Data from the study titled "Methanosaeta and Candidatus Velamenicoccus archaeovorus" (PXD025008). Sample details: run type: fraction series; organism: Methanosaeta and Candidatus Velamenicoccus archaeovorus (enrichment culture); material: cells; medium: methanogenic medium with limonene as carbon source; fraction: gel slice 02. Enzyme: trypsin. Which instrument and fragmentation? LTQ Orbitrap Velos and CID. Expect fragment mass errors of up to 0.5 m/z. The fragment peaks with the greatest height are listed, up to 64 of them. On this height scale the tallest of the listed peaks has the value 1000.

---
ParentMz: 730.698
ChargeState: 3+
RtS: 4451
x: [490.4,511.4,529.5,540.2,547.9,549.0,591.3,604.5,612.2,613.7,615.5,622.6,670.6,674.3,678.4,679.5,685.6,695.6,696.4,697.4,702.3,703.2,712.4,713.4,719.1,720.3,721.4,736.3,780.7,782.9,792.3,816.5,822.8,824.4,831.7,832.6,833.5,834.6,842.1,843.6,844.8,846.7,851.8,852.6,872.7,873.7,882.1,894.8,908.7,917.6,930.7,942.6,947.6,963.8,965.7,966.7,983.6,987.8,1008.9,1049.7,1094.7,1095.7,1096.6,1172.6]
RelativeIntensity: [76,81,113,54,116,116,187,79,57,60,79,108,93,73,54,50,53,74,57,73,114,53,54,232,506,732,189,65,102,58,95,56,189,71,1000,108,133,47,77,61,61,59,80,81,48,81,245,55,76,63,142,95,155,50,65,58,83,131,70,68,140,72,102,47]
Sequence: VSLQTPGNWLFNIETDEAR (confident, 99%)
Modifications: none
Calculated monoisotopic mass: 2189.0753 Da
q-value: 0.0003
Labelled peaks:
831.7 → y14++
720.3 → y6
882.1 → y15++
721.4 → y6 isotope
591.3 → y5
947.6 → y8
1094.7 → y9
833.5 → y7
547.9 → y9++
529.5 → b5
622.6 → b11++
1096.6 → b10
670.6 → b12-H2O++
983.6 → b9
511.4 → b5-H2O
604.5 → y10++
490.4 → y4
697.4 → y11++
1095.7 → y9 isotope
834.6 → y7 isotope